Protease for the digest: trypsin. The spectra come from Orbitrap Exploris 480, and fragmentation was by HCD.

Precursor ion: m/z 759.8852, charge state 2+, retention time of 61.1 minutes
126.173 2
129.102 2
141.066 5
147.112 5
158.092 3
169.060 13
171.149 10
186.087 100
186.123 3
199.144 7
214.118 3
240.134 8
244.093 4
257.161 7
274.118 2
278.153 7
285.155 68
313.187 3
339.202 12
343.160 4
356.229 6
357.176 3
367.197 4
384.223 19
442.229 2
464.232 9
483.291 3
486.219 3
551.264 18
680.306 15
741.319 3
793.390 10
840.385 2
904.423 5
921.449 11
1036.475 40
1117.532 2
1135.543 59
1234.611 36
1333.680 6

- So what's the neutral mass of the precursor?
  The calculation (m/z − 1.00728) × 2 returns 1517.756 Da.

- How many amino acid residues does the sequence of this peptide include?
  It has 13 residues.

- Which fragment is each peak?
  b2 at 186.087; b3 at 285.155; y9 at 1135.543; y8 at 1036.475; y10 at 1234.611; b4 at 384.223; y4 at 551.264; y5 at 680.306; b2-NH3 at 169.060; y7 at 921.449; y6 at 793.390; internal VV-CO at 171.149; y3 at 464.232; internal VV at 199.144; y2 at 278.153; a3 at 257.161; y11 at 1333.680; a4 at 356.229; y1 at 147.112; y7-NH3 at 904.423; internal VDQ at 343.160; internal DQ at 244.093; b4-NH3 at 367.197; internal NV-CO at 186.123; a2 at 158.092; internal NV at 214.118; internal NVV at 313.187; internal DQIE at 486.219; internal DQI at 357.176; b5 at 483.291; internal SW at 274.118; y1-H2O at 129.102; internal VVDQ at 442.229; y9-H2O at 1117.532

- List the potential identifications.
  ANVVVDQIESWMK
Confidence in the match: confident